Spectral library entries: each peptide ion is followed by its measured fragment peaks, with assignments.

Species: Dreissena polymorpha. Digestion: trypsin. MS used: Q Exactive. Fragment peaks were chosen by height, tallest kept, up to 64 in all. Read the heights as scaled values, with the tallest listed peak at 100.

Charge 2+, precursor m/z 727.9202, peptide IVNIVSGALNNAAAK
101.071;5 | 110.072;20 | 120.081;25 | 127.087;13 |
129.102;49 [y1-H2O] | 130.065;5 | 130.087;9 [y1-NH3] | 136.076;19 |
147.113;12 [y1] | 155.081;3 | 159.077;5 | 159.092;9 |
169.134;5 | 175.119;26 | 176.107;5 | 183.113;8 |
185.092;5 | 185.165;41 [a2] | 187.071;6 | 187.144;5 |
199.180;7 | 200.139;38 [y2-H2O] | 201.123;7 [y2-NH3] | 213.160;39 [b2] |
214.118;13 [int(VN)] | 215.139;5 | 216.098;3 [int(SGA)] | 218.149;6 [y2] |
221.128;11 | 223.154;5 | 228.134;23 [int(NI)] | 235.144;5 |
244.092;15 | 289.187;6 [y3] | 294.180;5 | 303.177;8 |
315.166;7 [int(VSGA)] | 327.202;100 [b3] | 360.225;10 [y4] | 412.293;15 [a4] |
426.269;3 [int(VNIV)] | 440.288;15 [b4] | 474.265;8 [y5] | 506.261;9 |
577.304;7 | 588.309;13 [y6] | 621.305;5 | 628.304;5 |
661.367;13 | 663.375;15 | 701.401;9 [y7] | 772.433;5 [y8] |
829.450;23 [y9] | 849.442;5 | 899.466;7 [y10-NH3] | 903.436;7 |
916.484;62 [y10] | 920.443;6 | 960.462;10 | 997.536;5 [y11-H2O] |
1015.553;49 [y11] | 1128.626;6 [y12] | 1203.571;5 | 1242.678;9 [y13]
Estimated confidence: near certain, 99%